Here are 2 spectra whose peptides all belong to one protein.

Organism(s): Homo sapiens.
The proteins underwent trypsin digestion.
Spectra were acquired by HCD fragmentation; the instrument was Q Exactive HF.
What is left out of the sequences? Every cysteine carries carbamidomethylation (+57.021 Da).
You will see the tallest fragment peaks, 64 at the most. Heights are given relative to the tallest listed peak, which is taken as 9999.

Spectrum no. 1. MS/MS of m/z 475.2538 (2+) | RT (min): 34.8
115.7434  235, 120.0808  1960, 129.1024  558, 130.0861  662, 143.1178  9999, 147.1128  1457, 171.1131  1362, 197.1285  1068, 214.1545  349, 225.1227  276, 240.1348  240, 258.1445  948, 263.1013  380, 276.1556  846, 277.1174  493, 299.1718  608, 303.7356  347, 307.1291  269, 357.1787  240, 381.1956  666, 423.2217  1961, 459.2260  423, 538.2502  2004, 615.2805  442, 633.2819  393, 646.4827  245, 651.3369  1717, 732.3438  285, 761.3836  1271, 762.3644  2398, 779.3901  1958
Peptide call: GIQLDFEK (confidence 99%)
What each peak is:
115.7434  235 [n/a], 120.0808  1960 [immonium F], 129.1024  558 [y1-18], 130.0861  662 [y1-17], 143.1178  9999 [a2], 147.1128  1457 [y1], 171.1131  1362 [b2], 197.1285  1068 [n/a], 214.1545  349 [n/a], 225.1227  276 [n/a], 240.1348  240 [n/a], 258.1445  948 [y2-18], 263.1013  380 [DF internal], 276.1556  846 [y2], 277.1174  493 [FE internal], 299.1718  608 [b3], 303.7356  347 [n/a], 307.1291  269 [n/a], 357.1787  240 [QLD internal], 381.1956  666 [y6-18^2], 423.2217  1961 [y3], 459.2260  423 [n/a], 538.2502  2004 [y4], 615.2805  442 [n/a], 633.2819  393 [n/a], 646.4827  245 [n/a], 651.3369  1717 [y5], 732.3438  285 [n/a], 761.3836  1271 [y6-18], 762.3644  2398 [y6-17], 779.3901  1958 [y6]

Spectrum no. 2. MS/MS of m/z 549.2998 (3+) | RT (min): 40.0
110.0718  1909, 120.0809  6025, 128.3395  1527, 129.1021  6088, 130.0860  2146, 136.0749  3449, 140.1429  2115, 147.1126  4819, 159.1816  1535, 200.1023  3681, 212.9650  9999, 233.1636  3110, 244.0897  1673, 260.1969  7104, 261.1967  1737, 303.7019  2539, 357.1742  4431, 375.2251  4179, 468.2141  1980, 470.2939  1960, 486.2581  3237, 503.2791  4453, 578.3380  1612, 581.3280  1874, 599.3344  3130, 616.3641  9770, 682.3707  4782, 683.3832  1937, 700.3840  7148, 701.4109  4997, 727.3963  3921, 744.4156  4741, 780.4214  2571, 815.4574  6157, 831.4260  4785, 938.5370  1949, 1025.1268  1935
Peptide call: KIIDETMAQLQDLK (confidence 99%)
What each peak is:
110.0718  1909 [n/a], 120.0809  6025 [n/a], 128.3395  1527 [n/a], 129.1021  6088 [y1-18], 130.0860  2146 [y1-17], 136.0749  3449 [n/a], 140.1429  2115 [n/a], 147.1126  4819 [y1], 159.1816  1535 [n/a], 200.1023  3681 [AQ internal], 212.9650  9999 [n/a], 233.1636  3110 [n/a], 244.0897  1673 [QD internal], 260.1969  7104 [y2], 261.1967  1737 [n/a], 303.7019  2539 [n/a], 357.1742  4431 [LQD internal], 375.2251  4179 [y3], 468.2141  1980 [n/a], 470.2939  1960 [b4], 486.2581  3237 [y4-17], 503.2791  4453 [y4], 578.3380  1612 [n/a], 581.3280  1874 [b5-18], 599.3344  3130 [b5], 616.3641  9770 [y5], 682.3707  4782 [b6-18], 683.3832  1937 [n/a], 700.3840  7148 [b6], 701.4109  4997 [n/a], 727.3963  3921 [y6-17], 744.4156  4741 [y6], 780.4214  2571 [n/a], 815.4574  6157 [y7], 831.4260  4785 [b7], 938.5370  1949 [n/a], 1025.1268  1935 [n/a]

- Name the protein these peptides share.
  Structural maintenance of chromosomes protein 1A (SMC1A, Q14683).

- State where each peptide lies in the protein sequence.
  GIQLDFEK (818-825), KIIDETMAQLQDLK (861-874).

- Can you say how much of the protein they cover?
  22 of 1233 residues covered (2%).